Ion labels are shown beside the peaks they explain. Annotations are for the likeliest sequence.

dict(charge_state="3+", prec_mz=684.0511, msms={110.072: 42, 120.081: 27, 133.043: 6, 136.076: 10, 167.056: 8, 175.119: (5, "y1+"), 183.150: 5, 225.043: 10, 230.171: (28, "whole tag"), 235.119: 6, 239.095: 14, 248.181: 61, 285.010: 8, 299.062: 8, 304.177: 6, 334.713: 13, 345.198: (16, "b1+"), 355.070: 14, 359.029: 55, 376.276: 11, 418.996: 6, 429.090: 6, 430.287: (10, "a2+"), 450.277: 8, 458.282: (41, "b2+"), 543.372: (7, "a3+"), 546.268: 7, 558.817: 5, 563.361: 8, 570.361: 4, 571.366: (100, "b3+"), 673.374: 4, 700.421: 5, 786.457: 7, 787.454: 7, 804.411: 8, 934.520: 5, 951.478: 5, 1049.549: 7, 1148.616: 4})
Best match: (tmt)-DLLTDITDK(tmt)Q(deam)VSSR - 0.98
Modifications: a TMT 6/10/11-plex tag on the N-terminus, a TMT 6/10/11-plex tag on K9 and deamidation on Q10
Elemental formula: C82[13C]8H154N20[15N]2O31
Monoisotopic mass: 2049.1359 Da
Backbone bonds with an ion: 4 of 13
Residues whose order the peaks leave open: T4-S13

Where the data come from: The sample analysed here came from Mus musculus. Sample conditions: strain: C57BL/6J; material: pancreatic islets.